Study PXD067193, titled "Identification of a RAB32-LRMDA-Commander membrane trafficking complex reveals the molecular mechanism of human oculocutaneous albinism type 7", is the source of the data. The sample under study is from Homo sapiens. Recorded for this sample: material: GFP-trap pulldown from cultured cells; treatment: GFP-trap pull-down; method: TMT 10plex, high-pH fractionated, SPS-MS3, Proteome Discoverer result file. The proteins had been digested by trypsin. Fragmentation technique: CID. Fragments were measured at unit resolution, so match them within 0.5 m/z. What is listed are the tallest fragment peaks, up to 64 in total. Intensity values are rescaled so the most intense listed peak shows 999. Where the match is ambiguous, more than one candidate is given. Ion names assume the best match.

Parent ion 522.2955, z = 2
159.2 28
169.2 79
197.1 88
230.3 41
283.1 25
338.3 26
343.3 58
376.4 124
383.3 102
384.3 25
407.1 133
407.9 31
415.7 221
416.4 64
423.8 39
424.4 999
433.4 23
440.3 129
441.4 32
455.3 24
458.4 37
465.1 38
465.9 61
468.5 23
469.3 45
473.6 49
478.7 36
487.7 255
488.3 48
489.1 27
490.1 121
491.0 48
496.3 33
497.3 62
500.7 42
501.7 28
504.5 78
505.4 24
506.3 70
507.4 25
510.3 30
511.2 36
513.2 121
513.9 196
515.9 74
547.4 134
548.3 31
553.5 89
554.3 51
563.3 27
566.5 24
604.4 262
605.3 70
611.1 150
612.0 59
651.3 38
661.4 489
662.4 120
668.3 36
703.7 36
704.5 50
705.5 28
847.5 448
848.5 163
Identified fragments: 159.2 imm. W, 169.2 a2, 197.1 b2, 376.4 y1, 383.3 b3, 384.3 b3 M+1, 424.4 y6^2+, 440.3 b4, 441.4 b4 M+1, 469.3 a5, 497.3 b5, 513.2 p-18^2+, 547.4 y3, 548.3 y3 M+1, 554.3 b6, 604.4 y4, 605.3 y4 M+1, 651.3 b7-17, 661.4 y5, 662.4 y5 M+1, 668.3 b7, 847.5 y6, 848.5 y6 M+1
Suggested sequence: PVWGGGNK(tmt)
How sure: almost certain
Modifications: a TMT 6/10/11-plex tag on K8
Calculated monoisotopic mass: 1042.5763 Da
Precursor error: +0.2 ppm
Explained intensity: 59%
Protein match: Cysteine and glycine-rich protein 2 (CSRP2, Q16527)
Position in protein: 2-9
Precursor neutral mass: 1042.576 Da
Order taken from the database: P1-V2